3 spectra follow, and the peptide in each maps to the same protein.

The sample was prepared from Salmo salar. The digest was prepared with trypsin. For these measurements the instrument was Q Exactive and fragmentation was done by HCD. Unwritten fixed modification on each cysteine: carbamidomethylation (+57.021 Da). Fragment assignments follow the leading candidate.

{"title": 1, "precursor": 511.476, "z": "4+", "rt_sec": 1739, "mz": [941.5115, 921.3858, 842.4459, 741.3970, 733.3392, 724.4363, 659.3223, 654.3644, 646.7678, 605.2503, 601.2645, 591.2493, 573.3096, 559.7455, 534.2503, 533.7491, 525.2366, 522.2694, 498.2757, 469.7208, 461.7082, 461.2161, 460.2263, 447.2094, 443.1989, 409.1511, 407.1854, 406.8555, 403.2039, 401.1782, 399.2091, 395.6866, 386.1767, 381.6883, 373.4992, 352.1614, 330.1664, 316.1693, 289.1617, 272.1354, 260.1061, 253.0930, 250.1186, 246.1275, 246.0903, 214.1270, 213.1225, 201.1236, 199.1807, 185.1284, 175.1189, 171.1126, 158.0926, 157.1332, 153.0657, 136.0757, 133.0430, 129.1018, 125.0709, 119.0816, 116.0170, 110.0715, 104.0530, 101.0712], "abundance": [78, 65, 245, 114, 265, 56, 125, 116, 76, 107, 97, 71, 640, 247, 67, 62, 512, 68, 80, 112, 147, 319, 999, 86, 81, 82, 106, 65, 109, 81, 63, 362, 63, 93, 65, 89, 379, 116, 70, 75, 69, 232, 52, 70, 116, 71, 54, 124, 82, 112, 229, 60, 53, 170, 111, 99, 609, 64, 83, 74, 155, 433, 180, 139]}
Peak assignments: 175.1189 y1 +R | 289.1617 y2 +N | 403.2039 y3 +N | 460.2263 y4 +G | 573.3096 y5 +L | 733.3392 y6 +C | 253.0930 b2 +HD | 352.1614 b3 +V | 522.2694 b5 +LG | 659.3223 b6 +H | 330.1664 b6²⁺ | 395.6866 b7²⁺ +M | 525.2366 b9²⁺ +MQ | 605.2503 b10²⁺ +C | 158.0926 y1-NH3 | 272.1354 y2-NH3 | 386.1767 y3-NH3 | 443.1989 y4-NH3 | 646.7678 b11-H2O²⁺ | 171.1126 int LG | 260.1061 int MQ | 101.0712 immonium Q | 104.0530 immonium M | 110.0715 immonium H | 133.0430 immonium C(cam)
Candidate sequences:
* HDVLGHMMQCTCLGNNR	99%

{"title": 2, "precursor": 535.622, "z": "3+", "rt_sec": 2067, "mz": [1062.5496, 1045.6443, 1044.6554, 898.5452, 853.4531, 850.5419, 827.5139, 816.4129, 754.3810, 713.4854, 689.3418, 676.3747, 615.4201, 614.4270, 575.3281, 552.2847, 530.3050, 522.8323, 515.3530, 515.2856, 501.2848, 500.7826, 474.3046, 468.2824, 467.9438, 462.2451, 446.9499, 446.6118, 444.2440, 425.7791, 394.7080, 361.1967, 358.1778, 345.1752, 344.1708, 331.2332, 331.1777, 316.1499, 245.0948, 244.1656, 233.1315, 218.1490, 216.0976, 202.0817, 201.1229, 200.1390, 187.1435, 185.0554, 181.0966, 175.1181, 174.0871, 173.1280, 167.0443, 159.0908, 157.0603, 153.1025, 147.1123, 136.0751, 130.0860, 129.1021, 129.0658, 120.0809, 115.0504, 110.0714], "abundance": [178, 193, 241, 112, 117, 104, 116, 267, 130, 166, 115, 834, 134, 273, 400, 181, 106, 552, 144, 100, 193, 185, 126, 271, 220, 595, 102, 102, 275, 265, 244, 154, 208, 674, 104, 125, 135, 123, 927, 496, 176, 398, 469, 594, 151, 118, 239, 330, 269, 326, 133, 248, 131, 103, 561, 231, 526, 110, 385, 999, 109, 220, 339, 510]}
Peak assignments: 175.1181 y1 +R | 361.1967 y2 +W | 462.2451 y3 +T | 575.3281 y4 +L | 676.3747 y5 +T | 1062.5496 y9 | 201.1229 b2 +IS | 316.1499 b3 +D | 816.4129 b8 | 344.1708 y2-NH3 | 173.1280 a2 | 159.0908 immonium W
Candidate sequences:
* ISDVKDSAITLTWR	90%
Likely also present: SNPM[Oxidation]LPPHVVLAIAK, charge 3, m/z 534.97; its peaks: 147.1123 y1 | 202.0817 b2 | 218.1490 y2 | 331.2332 y3 | 515.3530 y5 | 713.4854 y7 | 1044.6554 y10

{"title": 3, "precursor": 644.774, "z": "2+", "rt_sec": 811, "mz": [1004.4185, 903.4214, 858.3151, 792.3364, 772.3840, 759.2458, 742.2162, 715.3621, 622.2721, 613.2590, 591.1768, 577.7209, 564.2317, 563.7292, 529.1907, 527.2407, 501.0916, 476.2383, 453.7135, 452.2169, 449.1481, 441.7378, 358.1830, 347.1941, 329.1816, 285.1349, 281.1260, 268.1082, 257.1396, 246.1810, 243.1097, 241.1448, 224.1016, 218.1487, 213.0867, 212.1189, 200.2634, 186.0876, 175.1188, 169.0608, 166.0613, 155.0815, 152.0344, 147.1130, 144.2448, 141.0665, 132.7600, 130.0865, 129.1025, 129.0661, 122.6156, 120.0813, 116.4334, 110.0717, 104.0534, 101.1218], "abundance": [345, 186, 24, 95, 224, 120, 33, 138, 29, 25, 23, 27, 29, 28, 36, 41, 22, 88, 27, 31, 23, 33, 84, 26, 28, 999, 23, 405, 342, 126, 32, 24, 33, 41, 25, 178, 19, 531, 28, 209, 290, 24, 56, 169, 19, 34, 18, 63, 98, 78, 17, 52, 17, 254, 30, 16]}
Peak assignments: 147.1130 y1 +K | 246.1810 y2 +V | 476.2383 y4 +DD | 792.3364 y7 +SND | 1004.4185 y9 +PD | 285.1349 b2 +FH | 129.1025 y1-H2O | 130.0865 y1-NH3 | 257.1396 a2 | 213.0867 int PD | 529.1907 int PDSND | 110.0717 immonium H | 120.0813 immonium F
Candidate sequences:
* FHPDSNDDDVK	99%

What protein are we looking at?
Fibronectin (LOC106593628, A0ABM3D587).